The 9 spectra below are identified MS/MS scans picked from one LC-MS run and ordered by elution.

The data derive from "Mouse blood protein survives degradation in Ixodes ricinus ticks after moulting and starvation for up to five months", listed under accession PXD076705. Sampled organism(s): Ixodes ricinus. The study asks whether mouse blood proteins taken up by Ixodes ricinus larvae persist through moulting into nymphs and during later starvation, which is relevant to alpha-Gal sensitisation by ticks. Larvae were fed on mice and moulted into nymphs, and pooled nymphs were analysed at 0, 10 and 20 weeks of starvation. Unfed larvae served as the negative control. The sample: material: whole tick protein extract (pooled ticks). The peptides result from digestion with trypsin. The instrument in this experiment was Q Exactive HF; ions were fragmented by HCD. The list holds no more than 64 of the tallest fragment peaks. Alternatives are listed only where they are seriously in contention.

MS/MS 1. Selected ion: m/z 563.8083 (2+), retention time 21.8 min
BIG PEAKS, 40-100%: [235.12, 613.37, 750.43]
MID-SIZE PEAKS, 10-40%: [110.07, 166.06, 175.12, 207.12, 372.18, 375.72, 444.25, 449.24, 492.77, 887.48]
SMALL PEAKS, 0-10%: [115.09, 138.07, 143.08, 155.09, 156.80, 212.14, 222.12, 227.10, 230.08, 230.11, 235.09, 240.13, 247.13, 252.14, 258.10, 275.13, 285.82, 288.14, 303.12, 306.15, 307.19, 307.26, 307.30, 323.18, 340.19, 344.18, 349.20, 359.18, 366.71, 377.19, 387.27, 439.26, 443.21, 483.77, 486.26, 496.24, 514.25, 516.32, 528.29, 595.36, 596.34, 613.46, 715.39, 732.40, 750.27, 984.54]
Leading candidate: AAPHHPELVR
Assignment confidence: 99%
Next best: none
Molecular formula: C50H79N17O13; Explained intensity: 86%; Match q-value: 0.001; Order not fixed by the main ion series: L8-V9
Fragment assignments: 110.07 H immonium, 115.09 a2, 143.08 b2, 175.12 y1, 207.12 internal PH-CO, 212.14 a3, 222.12 b3-H2O, 227.10 internal PE, 235.12 internal PH, 240.13 b3, 247.13 internal HH-CO, 275.13 internal HH, 306.15 b6^2, 307.19 y5^2, 340.19 internal PEL, 349.20 a4, 359.18 b4-H2O, 366.71 y6-H2O^2, 372.18 internal PHH, 375.72 y6^2, 377.19 b4, 387.27 y3, 439.26 internal PELV, 444.25 y7^2, 483.77 y8-H2O^2, 486.26 a5, 492.77 y8^2, 514.25 b5, 516.32 y4, 528.29 y9^2, 595.36 y5-H2O, 596.34 y5-NH3, 613.37 y5, 750.43 y6, 887.48 y7, 984.54 y8

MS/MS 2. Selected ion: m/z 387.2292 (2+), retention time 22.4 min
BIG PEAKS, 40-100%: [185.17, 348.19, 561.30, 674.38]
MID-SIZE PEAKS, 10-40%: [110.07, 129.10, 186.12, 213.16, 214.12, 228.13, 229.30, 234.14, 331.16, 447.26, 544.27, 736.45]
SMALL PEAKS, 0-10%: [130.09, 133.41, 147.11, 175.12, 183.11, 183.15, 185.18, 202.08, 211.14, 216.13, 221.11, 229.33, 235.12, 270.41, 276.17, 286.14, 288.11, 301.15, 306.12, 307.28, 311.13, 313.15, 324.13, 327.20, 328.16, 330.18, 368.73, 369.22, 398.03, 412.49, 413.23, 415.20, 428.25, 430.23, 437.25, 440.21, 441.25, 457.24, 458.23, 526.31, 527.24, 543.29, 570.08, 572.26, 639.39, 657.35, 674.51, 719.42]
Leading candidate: VLNVNSK
Assignment confidence: 99%
Next best: none
Molecular formula: C33H60N10O11; Explained intensity: 73%; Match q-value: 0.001; Order not fixed by the main ion series: none
Fragment assignments: 129.10 y1-H2O, 130.09 y1-NH3, 147.11 y1, 185.17 a2, 186.12 internal NV-CO, 202.08 internal NS, 213.16 b2, 214.12 internal NV, 216.13 y2-H2O, 228.13 internal LN, 234.14 y2, 301.15 internal VNS, 327.20 b3, 328.16 internal NVN, 330.18 y3-H2O, 331.16 y3-NH3, 348.19 y3, 415.20 internal NVNS, 430.23 y4-NH3, 441.25 internal LNVN, 447.26 y4, 543.29 y5-H2O, 544.27 y5-NH3, 561.30 y5, 657.35 y6-NH3, 674.38 y6

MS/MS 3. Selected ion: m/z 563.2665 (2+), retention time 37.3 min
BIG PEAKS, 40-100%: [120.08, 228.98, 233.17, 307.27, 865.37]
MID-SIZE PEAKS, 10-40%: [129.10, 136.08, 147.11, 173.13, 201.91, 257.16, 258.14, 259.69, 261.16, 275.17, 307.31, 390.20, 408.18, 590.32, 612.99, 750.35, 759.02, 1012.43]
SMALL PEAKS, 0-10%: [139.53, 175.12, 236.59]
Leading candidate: LFDC(cam)SLDQK
Assignment confidence: 99%
Next best: none
Molecular formula: C48H76N12O17S; Explained intensity: 58%; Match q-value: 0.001; Order not fixed by the main ion series: S5-L6
Fragment assignments: 120.08 F immonium, 129.10 y1-H2O, 147.11 y1, 233.17 a2, 257.16 y2-H2O, 258.14 y2-NH3, 261.16 b2, 275.17 y2, 390.20 y3, 590.32 y5, 750.35 y6, 865.37 y7, 1012.43 y8

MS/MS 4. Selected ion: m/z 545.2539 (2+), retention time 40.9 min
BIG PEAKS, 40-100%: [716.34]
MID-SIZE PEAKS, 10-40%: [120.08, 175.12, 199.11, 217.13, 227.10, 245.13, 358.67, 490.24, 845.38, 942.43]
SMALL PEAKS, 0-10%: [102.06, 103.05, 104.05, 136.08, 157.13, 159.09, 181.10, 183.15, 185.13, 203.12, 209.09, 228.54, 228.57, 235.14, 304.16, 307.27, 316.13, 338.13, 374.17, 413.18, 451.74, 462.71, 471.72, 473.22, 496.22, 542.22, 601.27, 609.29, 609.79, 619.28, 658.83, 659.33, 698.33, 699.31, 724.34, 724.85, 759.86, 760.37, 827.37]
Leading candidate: FPEPEWER
Assignment confidence: 99%
Next best: none
Molecular formula: C51H68N12O15; Explained intensity: 86%; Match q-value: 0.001; Order not fixed by the main ion series: none
Fragment assignments: 102.06 E immonium, 120.08 F immonium, 159.09 W immonium, 175.12 y1, 199.11 internal PE-CO, 209.09 internal PE-H2O, 217.13 a2, 227.10 internal PE, 245.13 b2, 304.16 y2, 316.13 internal EW, 358.67 y5^2, 374.17 b3, 413.18 internal PEW, 462.71 y7-H2O^2, 471.72 y7^2, 473.22 y3-NH3, 490.24 y3, 542.22 internal EPEW, 601.27 y4-H2O, 619.28 y4, 698.33 y5-H2O, 699.31 y5-NH3, 716.34 y5, 827.37 y6-H2O, 845.38 y6, 942.43 y7

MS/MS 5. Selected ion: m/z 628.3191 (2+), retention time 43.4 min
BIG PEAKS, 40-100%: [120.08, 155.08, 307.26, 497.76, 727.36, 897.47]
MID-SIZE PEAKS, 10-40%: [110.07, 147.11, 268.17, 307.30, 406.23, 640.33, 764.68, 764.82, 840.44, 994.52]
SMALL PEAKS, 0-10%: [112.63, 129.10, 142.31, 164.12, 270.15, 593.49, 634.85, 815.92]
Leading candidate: GGFPGLSAYTASK
Assignment confidence: 99%
Next best: none
Molecular formula: C57H86N14O18; Explained intensity: 65%; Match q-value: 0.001; Order not fixed by the main ion series: G1-F3, A8-Y9, T10-S12
Fragment assignments: 120.08 F immonium, 129.10 y1-H2O, 147.11 y1, 155.08 internal PG, 268.17 internal PGL, 406.23 y4, 497.76 y10^2, 640.33 y6, 727.36 y7, 840.44 y8, 897.47 y9, 994.52 y10

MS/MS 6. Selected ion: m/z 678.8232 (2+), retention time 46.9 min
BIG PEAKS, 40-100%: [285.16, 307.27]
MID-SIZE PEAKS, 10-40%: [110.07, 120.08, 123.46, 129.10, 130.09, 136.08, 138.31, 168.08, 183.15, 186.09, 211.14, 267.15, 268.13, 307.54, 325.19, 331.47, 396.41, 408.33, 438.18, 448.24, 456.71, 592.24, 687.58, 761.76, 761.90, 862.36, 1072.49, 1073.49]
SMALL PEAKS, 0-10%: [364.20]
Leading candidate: QGVPLNFYC(cam)MK
Assignment confidence: 90%
Next best: none
Molecular formula: C61H93N15O16S2; Explained intensity: 60%; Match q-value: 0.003; Order not fixed by the main ion series: Q1-G2, P4-L5, N6-Y8, C9-K11
Fragment assignments: 120.08 F immonium, 129.10 y1-H2O, 130.09 y1-NH3, 136.08 Y immonium, 168.08 b2-H2O, 183.15 internal PL-CO, 186.09 b2, 211.14 internal PL, 267.15 b3-H2O, 268.13 b3-NH3, 285.16 b3, 325.19 internal PLN, 364.20 b4-H2O, 438.18 y3, 862.36 y6, 1072.49 y8, 1073.49 y8 M+1

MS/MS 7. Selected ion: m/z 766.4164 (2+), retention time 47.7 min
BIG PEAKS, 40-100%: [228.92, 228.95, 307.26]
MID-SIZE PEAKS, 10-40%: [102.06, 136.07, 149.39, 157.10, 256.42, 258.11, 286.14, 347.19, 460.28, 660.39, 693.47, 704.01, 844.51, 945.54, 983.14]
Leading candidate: VGEATETALTVLAEK
Assignment confidence: 99%
Next best: none
Molecular formula: C66H114N16O25; Explained intensity: 41%; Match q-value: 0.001; Order not fixed by the main ion series: V1-G2, A4-E6, A8-L9, T10-V11, A13-K15
Fragment assignments: 102.06 E immonium, 157.10 b2, 258.11 internal GEA, 286.14 b3, 347.19 y3, 460.28 y4, 660.39 y6, 844.51 y8, 945.54 y9

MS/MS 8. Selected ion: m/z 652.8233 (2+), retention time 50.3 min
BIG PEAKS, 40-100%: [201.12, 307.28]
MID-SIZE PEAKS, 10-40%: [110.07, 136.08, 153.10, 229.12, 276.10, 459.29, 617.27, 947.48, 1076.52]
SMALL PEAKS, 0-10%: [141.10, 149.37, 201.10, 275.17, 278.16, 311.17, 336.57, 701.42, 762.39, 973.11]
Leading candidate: DIEDMELALQK
Assignment confidence: 99%
Next best: none
Molecular formula: C55H93N13O21S; Explained intensity: 47%; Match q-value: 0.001; Order not fixed by the main ion series: D1-I2, D4-M5, E6-L7, A8-L9, Q10-K11
Fragment assignments: 201.12 a2, 229.12 b2, 275.17 y2, 459.29 y4, 701.42 y6, 947.48 y8, 1076.52 y9

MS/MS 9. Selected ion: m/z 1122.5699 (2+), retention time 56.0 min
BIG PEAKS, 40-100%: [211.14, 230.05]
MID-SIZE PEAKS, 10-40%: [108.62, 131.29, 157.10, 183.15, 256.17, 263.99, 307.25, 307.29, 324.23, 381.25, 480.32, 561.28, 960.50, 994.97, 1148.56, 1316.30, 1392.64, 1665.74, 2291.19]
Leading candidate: GVVPLLGTDDESTTQGLDDLAK
Assignment confidence: 90%
Next best: none
Molecular formula: C95H158N24O38; Explained intensity: 38%; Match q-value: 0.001; Order not fixed by the main ion series: G1-V2, P4-L6, G7-D9, D10-E11, S12-T13, T14-L17, D18-K22
Fragment assignments: 157.10 b2, 256.17 b3, 324.23 internal PLL, 561.28 y5, 960.50 y9, 994.97 y19^2, 1148.56 y11, 1392.64 y13, 1665.74 y16